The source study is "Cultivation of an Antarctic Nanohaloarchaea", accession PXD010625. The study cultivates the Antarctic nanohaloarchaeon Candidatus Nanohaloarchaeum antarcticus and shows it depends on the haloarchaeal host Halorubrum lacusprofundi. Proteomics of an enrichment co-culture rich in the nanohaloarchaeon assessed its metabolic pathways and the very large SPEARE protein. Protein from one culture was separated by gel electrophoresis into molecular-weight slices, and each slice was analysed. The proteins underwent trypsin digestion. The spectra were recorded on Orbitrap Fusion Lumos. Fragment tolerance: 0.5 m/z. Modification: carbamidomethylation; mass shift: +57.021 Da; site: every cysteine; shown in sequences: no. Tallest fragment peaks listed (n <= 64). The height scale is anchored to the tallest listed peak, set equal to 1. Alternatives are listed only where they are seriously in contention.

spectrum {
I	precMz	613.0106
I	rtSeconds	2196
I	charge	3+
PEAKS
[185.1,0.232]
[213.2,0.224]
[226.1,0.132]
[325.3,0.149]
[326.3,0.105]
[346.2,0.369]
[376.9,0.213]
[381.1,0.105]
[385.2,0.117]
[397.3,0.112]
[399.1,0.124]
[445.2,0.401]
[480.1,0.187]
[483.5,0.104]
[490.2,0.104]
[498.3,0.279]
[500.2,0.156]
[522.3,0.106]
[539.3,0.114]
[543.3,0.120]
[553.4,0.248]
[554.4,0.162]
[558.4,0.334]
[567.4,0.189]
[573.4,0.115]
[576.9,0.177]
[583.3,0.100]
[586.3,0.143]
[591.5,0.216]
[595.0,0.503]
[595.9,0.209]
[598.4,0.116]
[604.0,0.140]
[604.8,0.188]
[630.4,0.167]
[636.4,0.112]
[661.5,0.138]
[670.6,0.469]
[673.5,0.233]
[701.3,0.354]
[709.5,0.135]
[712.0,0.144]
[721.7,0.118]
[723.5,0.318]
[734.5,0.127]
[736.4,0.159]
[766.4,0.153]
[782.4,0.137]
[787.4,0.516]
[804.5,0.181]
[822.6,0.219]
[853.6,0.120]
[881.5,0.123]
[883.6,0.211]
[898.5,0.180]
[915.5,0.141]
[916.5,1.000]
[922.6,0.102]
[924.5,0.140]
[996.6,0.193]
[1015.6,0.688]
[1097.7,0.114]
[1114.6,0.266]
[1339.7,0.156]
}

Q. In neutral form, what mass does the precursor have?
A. The neutral mass is 1836.010 Da, from (m/z − 1.00728) × 3.

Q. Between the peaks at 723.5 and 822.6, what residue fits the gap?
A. The distance between the peaks is 99.1, which fits the residue mass of valine (V), 99.1.

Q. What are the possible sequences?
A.
1. IVIATPQVVENDLVGNR - 0.99

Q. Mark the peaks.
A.
185.1: a2
213.2: b2
346.2: y3
397.3: b4
445.2: y4
498.3: b5
558.4: y5
567.4: a6
661.5: y12-H2O^2
670.6: y12^2
673.5: y6
712.0: y13-H2O^2
723.5: b7
787.4: y7
822.6: b8
898.5: y8-H2O
916.5: y8
1015.6: y9
1114.6: y10
1339.7: y12

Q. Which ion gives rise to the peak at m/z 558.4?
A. m/z: 558.4 | Ion: y5 | Description: the last 5 residues (LVGNR), charge 1+

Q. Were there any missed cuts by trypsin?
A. Count: 0.